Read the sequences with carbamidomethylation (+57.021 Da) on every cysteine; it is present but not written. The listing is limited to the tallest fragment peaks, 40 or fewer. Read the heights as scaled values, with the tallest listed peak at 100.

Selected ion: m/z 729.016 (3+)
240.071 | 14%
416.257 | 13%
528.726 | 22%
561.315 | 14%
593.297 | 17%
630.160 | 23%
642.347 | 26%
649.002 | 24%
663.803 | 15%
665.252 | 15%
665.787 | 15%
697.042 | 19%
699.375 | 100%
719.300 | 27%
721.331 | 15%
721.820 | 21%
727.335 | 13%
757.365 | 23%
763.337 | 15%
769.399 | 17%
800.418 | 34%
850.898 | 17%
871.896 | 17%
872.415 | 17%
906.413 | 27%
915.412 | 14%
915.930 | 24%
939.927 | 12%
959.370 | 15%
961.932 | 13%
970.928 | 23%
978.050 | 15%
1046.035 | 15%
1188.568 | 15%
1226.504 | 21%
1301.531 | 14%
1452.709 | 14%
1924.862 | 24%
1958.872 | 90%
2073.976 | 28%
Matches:
  LLESPYHSEEEATGPEAVAR (confidence 0.90)
Chemical formula: C94H145N25O35
Monoisotopic mass: 2184.0335 Da
Share of listed intensity explained: 40%
Backbone bonds with an ion: 7 of 19
Source protein: Protein adenylyltransferase SelO, mitochondrial (Selenoo, Q9DBC0)
Position in protein: 623-642
Protein's organism: Mus musculus
Residues the ladder does not order: P5-A12, P15-E16, A17-R20
Identified fragments:
699.375	y7
1958.872	y18
800.418	y8
906.413	y17-H2O²⁺
642.347	y6
970.928	y18-H2O²⁺
871.896	y16²⁺
763.337	b14-H2O²⁺
915.412	y17²⁺
416.257	y4

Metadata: This one is from Mus musculus. Recorded for this sample: material: sperm from caudal epididymis; time: 8 weeks old; multiplexed genotypes: Tmem232 knockout and wild type. The proteins were cleaved with trypsin. Instrument: timsTOF Pro. Fragment peaks have been charge-reduced to 1+ wherever their charge could be determined.